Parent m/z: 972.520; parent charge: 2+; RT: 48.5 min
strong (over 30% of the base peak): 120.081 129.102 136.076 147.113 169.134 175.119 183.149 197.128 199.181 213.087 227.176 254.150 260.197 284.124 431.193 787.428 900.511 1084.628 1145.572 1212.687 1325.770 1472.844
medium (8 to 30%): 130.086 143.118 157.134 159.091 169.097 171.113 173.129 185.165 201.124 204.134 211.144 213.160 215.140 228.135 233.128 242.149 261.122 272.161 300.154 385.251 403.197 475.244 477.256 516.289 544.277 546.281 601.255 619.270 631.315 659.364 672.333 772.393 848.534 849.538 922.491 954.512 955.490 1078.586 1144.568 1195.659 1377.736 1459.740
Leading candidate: TSPDAFIQLALQLAHYR, probability 99%
Monoisotopic mass: 1943.0265 Da | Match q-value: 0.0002 | Measured neutral mass: 1943.025 Da | Residues the ladder does not order: T1-A5, L9-A10, H15-Y16
Peaks accounted for:
- 175.119: y1
- 475.244: y3
- 546.281: y4
- 659.364: y5
- 787.428: y6
- 900.511: y7
- 1084.628: y9
- 1212.687: y10
- 1325.770: y11
- 1472.844: y12
- 619.270: b6
- 954.512: y8-NH3
- 1195.659: y10-NH3
- 955.490: b9-H2O
- 284.124: PDA internal
- 431.193: PDAF internal
- 544.277: PDAFI internal
- 672.333: PDAFIQ internal
- 120.081: imm(F)
- 136.076: imm(Y)

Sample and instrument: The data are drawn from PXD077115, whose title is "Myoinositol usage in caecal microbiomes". Source species: Gallus gallus. Proteolytic enzyme: trypsin. Instrument: Q Exactive HF; fragmentation: HCD.